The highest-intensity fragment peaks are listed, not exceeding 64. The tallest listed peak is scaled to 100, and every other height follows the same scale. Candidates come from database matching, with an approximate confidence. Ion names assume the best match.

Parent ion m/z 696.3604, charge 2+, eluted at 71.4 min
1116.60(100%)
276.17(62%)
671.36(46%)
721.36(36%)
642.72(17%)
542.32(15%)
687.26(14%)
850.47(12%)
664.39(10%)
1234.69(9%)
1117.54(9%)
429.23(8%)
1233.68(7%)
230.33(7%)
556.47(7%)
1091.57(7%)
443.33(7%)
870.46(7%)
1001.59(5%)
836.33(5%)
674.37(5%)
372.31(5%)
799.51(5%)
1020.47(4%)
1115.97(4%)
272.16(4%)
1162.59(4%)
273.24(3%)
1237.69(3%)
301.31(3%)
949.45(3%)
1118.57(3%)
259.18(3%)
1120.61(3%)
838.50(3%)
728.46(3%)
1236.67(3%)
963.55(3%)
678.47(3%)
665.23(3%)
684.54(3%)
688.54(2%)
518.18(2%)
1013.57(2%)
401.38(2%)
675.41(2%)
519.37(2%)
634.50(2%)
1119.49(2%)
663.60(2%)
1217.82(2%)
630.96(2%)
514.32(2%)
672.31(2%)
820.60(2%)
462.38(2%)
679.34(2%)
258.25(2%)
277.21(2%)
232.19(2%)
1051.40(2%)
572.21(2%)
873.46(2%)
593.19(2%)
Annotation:
1116.60: b_10+
276.17: y_2+
671.36: b_5+
721.36: y_7+
687.26: p-H2O++
664.39: y_6+
1117.54: b_10+ isotope
556.47: b_4+
1091.57: y_11+
443.33: b_3+
870.46: b_8+
1001.59: b_9+
836.33: y_8+
372.31: b_2+
799.51: b_7+
1020.47: y_10+
301.31: b_1+
949.45: y_9+
259.18: y_2-NH3+
728.46: b_6+
665.23: y_6+ isotope
672.31: b_5+ isotope
258.25: y_2-H2O+
Rank 1: [TMT6plex]-AAALDGAAMDTR
Assignment confidence: 0.99
Modified residues: a TMT 6/10/11-plex tag on the N-terminus
Formula: C54[13C]4H99N16[15N]O20S
Matched intensity: 68%
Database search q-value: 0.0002
Neutral mass: 1390.706 Da

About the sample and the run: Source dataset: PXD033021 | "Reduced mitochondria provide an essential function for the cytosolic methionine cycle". The sample was prepared from Paratrimastix pyriformis. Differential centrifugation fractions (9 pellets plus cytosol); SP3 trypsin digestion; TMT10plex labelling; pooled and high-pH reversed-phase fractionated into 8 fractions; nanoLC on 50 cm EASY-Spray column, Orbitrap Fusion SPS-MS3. Proteolysis was carried out with trypsin. Precursors were fragmented using CID; instrument: Orbitrap Fusion. Fragment tolerance: 0.5 m/z.